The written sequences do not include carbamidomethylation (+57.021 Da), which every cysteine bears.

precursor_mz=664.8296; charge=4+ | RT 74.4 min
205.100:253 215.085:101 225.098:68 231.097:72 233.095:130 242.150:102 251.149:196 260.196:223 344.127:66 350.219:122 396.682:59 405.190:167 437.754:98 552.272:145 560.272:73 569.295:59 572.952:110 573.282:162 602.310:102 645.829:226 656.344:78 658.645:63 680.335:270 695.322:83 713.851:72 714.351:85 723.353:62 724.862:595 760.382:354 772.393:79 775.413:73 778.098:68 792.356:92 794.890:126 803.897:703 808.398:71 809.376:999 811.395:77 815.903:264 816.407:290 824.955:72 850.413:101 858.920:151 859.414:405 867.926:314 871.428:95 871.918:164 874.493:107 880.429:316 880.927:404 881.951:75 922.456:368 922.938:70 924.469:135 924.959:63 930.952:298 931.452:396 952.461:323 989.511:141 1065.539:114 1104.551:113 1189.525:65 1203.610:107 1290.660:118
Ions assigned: y2 +LK = 260.196, y7 = 874.493, y7++ = 437.754, y8 +D = 989.511, y9 +D = 1104.551, y10 +V = 1203.610, y10++ = 602.310, y11 +S = 1290.660, y11++ = 645.829, y13++ +SA = 724.862, y14++ +A = 760.382, y15++ +S = 803.897, y16++ +Q = 867.926, y17++ +L = 924.469, b2 +IH = 251.149, b3 +V = 350.219, b5 +SD = 552.272, b6 +Q = 680.335, b7 +E = 809.376, b7++ = 405.190, b8 +L = 922.456, y15-H2O++ = 794.890, y16-H2O++ = 858.920, y16-NH3++ = 859.414, b7-NH3 = 792.356, b7-NH3++ = 396.682, b10-H2O++ = 560.272, LQ internal = 242.150
Rank 1: IHVSDQELQSASASVDDSRLEELK 0.99
Calculated mass: 2655.2988 Da
Cleavages seen: 15 of 23
Protein: Ubiquitin-like modifier-activating enzyme 1 (Uba1, G3IBG3)
Organism: Cricetulus griseus
Neutral mass: 2655.289 Da

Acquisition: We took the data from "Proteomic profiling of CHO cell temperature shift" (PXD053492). The sample material stems from Cricetulus griseus. Sample conditions: strain: CHO-K1 (monoclonal antibody producing); material: cells; medium: SFM-II; treatment: temperature shift to 31 °C. Peptides were generated by digestion with trypsin. How were the spectra acquired? On Orbitrap Eclipse, using HCD.